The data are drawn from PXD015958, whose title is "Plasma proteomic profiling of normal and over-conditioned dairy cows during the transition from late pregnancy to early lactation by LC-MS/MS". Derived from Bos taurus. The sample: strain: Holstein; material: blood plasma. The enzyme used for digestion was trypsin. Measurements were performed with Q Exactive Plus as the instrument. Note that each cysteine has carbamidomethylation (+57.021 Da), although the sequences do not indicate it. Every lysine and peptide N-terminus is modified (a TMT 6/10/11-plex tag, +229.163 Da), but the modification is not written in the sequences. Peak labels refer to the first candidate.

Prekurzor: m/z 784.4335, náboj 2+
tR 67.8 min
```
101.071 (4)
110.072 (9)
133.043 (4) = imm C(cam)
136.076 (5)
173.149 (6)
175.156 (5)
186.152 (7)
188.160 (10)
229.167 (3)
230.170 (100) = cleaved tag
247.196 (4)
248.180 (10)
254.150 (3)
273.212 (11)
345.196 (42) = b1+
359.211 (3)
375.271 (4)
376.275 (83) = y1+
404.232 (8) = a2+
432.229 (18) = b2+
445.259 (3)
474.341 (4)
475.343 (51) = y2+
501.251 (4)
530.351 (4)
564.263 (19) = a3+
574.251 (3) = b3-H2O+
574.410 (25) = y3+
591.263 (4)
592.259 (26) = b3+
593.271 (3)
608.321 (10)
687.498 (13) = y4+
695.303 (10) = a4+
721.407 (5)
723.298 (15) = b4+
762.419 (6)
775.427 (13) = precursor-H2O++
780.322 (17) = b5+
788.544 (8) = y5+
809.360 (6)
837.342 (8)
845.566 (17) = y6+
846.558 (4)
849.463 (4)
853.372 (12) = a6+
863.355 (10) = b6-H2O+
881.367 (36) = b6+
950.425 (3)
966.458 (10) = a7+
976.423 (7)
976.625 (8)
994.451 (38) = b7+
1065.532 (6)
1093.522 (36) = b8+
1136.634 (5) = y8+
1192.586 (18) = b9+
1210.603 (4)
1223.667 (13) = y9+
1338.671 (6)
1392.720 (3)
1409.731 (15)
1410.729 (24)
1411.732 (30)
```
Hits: {"DSCMGTLVVK": "99%"}
Formula: C61[13C]8H120N14[15N]2O20S2 | Calculated mass: 1566.8515 Da | Error: +0.6 ppm | Bonds covered: 9 of 9 | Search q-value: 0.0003 | Precursor neutral mass: 1566.852 Da | Order taken from the database: none